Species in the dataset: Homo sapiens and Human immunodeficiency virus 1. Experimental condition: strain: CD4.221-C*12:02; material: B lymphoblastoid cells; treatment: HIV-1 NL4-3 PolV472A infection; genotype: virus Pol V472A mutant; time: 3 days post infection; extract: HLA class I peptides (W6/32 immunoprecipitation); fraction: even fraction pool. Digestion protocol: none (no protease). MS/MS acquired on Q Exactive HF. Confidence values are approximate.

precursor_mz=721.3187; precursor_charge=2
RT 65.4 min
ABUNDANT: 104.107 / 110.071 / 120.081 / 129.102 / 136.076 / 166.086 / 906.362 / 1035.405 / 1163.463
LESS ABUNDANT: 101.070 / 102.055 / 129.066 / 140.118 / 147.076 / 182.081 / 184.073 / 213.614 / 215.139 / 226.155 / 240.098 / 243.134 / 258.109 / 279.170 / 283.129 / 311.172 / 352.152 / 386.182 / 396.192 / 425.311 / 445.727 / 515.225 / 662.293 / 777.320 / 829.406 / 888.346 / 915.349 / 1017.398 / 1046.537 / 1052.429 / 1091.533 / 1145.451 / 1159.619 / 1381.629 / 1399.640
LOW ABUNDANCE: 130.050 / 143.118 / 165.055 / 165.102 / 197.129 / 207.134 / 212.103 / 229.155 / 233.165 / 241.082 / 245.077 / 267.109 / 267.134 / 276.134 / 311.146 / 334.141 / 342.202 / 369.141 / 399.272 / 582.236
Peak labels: Imm-Q at 101.070, Imm-E at 102.055, Imm-H at 110.071, Imm-F at 120.081, y1 at 166.086, int. EQ-H2O at 240.098, int. DE at 245.077, int. EQ at 258.109, int. HE at 267.109, y2 at 279.170, b3 at 386.182, b4 at 515.225, b9^2+ at 582.236, b5 at 662.293, b6 at 777.320, b7-H2O at 888.346, b7 at 906.362, b8-H2O at 1017.398, b8 at 1035.405, b9-H2O at 1145.451, b9 at 1163.463
Candidate: FTHEFDEEQLF
Confidence: 0.99
Matched intensity: 55%; Cleavages seen: 8 of 10; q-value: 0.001; Protein: HLA class II histocompatibility antigen, DO alpha chain (HLA-DOA, P06340); Measured neutral mass: 1440.623 Da